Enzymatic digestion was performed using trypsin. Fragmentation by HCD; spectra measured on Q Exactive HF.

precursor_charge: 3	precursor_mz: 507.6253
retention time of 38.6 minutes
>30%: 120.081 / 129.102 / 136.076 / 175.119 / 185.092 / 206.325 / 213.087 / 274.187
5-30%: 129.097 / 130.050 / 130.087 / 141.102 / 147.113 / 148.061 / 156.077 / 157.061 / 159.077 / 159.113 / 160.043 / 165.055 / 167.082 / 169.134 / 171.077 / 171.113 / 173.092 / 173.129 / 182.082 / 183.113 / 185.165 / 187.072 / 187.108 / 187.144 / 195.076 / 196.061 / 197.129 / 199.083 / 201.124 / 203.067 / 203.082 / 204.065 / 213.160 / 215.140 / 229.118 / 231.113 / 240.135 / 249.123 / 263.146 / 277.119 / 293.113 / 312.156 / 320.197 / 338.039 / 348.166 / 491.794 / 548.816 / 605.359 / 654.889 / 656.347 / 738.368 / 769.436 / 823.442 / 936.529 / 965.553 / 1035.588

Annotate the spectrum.
175.119 y(1)+ | 274.187 y(2)+ | 491.794 y(8)++ | 548.816 y(9)++ | 605.359 y(10)++ | 654.889 y(11)++ | 213.087 b(2)+ | 312.156 b(3)+ | 656.347 y(5)-NH3+ | 769.436 y(6)-NH3+ | 965.553 y(8)-NH3+ | 195.076 b(2)-H2O+ | 185.092 a(2)+

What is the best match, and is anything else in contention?
DPVLNPVLNREVR
Certainty: secure